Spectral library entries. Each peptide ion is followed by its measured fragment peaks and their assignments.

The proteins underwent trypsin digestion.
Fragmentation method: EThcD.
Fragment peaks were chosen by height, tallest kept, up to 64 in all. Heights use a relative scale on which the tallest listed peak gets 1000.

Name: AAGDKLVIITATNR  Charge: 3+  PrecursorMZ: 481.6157
[147.112, 47]; [178.318, 330]; [275.171, 70]; [277.154, 53]; [281.651, 74] y5++; [293.113, 83]; [336.226, 82]; [338.193, 52] y6++; [371.228, 65]; [384.734, 50] b8++
[388.186, 231]; [388.255, 154]; [390.209, 74] y3; [414.762, 124]; [428.220, 52]; [441.276, 126] b9++; [443.273, 121]; [459.260, 91]; [459.292, 773]; [460.251, 79] c5
[461.247, 88] y4; [470.239, 70]; [473.273, 1000]; [475.611, 156] precursor-H2O+++; [475.920, 65]; [476.243, 666]; [487.255, 549]; [491.800, 110] b10++; [518.312, 49] b11-H2O++; [558.291, 151]
[558.360, 334]; [562.294, 200] y5; [602.330, 79]; [614.353, 53]; [641.322, 61]; [655.426, 90]; [658.325, 63]; [659.359, 59] z6; [671.375, 106]; [671.444, 165]
[675.377, 57] y6; [678.392, 77] z13++; [685.387, 74]; [692.410, 86]; [768.461, 121] b8; [797.432, 82]; [818.489, 167]; [834.471, 326]; [842.415, 56]; [872.457, 64]
[936.564, 70]; [943.464, 55]; [947.531, 549]; [962.540, 58]; [963.549, 221]; [964.557, 471]; [984.596, 52] z9; [1014.498, 66]; [1029.554, 71]; [1144.574, 48]
[1145.539, 52]; [1283.737, 49] y12-NH3; [1285.745, 139] c13; [1286.667, 105]
Posterior probability: 99%

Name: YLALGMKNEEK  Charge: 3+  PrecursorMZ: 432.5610
[148.510, 106]; [161.092, 504]; [178.317, 856]; [201.123, 96]; [210.950, 63]; [215.138, 110]; [249.159, 90] a2; [277.154, 178] b2; [300.096, 110]; [320.918, 386]
[322.915, 214]; [330.165, 141]; [332.178, 106]; [352.707, 255]; [388.226, 1000]; [414.211, 88]; [415.035, 98]; [415.197, 122]; [416.036, 184]; [417.033, 96]
[423.744, 102]; [423.917, 159]; [427.551, 503]; [503.220, 105] z4; [505.293, 124]; [510.261, 270] y9++; [523.298, 74]; [532.296, 84]; [535.322, 189] c5; [537.274, 103]
[558.794, 116] z10++; [566.802, 68] y10++; [570.312, 79]; [575.649, 65]; [585.287, 98]; [592.803, 107]; [605.340, 102]; [666.363, 203] c6; [704.407, 858]; [721.434, 158]
[728.744, 60]; [762.354, 164] z6; [775.443, 133]; [792.469, 257]; [794.457, 128] c7; [819.374, 109] z7; [819.424, 69]; [822.470, 69]; [848.471, 423]; [849.405, 221]
[856.369, 69]; [864.485, 80]; [864.558, 89]; [865.430, 66]; [865.497, 240]; [865.571, 280]; [866.434, 101]; [908.498, 194] c8; [932.460, 168] z8; [936.531, 76]
[1037.542, 149] c9; [1082.532, 90]; [1166.580, 184] c10; [1169.571, 65]
Posterior probability: 98%